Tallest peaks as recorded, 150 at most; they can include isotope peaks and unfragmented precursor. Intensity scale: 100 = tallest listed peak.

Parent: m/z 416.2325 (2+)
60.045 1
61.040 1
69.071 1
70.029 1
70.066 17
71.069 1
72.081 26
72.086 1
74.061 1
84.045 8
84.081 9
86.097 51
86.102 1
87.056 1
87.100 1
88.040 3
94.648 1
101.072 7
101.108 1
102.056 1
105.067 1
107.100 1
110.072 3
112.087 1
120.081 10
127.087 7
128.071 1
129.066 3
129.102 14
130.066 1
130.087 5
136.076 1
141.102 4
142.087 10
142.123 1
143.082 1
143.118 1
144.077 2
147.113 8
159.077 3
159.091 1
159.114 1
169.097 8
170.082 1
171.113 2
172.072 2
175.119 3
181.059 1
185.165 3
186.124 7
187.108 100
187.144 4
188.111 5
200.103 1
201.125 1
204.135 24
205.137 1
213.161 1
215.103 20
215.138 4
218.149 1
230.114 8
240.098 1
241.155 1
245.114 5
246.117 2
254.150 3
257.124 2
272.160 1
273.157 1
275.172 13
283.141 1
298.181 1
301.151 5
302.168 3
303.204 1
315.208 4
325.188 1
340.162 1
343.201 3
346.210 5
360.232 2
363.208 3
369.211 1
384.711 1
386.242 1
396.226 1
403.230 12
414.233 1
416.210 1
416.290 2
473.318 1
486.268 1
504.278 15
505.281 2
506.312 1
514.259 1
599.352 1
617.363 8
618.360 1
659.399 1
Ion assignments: 147.113 [y1], 204.135 [y2], 275.172 [y3], 346.210 [y4], 403.230 [y5], 504.278 [y6], 617.363 [y7], 215.103 [b2], 129.102 [y1-H2O], 130.087 [y1-NH3], 186.124 [y2-H2O], 486.268 [y6-H2O], 599.352 [y7-H2O], 88.040 [a1], 187.108 [a2], 101.072 [internal GA-CO], 129.066 [internal GA], 143.082 [internal AA], 159.077 [internal TG], 185.165 [internal VL-CO], 187.144 [internal LT-CO], 200.103 [internal GAA], 213.161 [internal VL], 215.138 [internal LT], 230.114 [internal TGA], 254.150 [internal LTG-H2O], 257.124 [internal GAAG], 272.160 [internal LTG], 301.151 [internal TGAA], 343.201 [internal LTGA], 72.081 [imm. V], 74.061 [imm. T], 84.081 [imm. K-NH3], 86.097 [imm. L/I], 101.108 [imm. K], 87.100 [imm. L/I+i], 188.111 [a2+i], 205.137 [y2+i], 505.281 [y6+i]
Proposed peptide: DVLTGAAGK
Reliability: confident
Mods: none
Elemental formula: C35H62N10O13
Precursor error: +0.8 ppm
Share of listed intensity explained: 74%
Bond coverage: 7 of 8
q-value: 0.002

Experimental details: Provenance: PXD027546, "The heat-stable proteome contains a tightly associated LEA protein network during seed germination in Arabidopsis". Sample organism: Arabidopsis thaliana. Recorded for this sample: strain: Col-0; genotype: wild type; extract: heat-stable protein fraction. Digestion protease: trypsin. For these measurements the instrument was Q Exactive HF and fragmentation was done by HCD.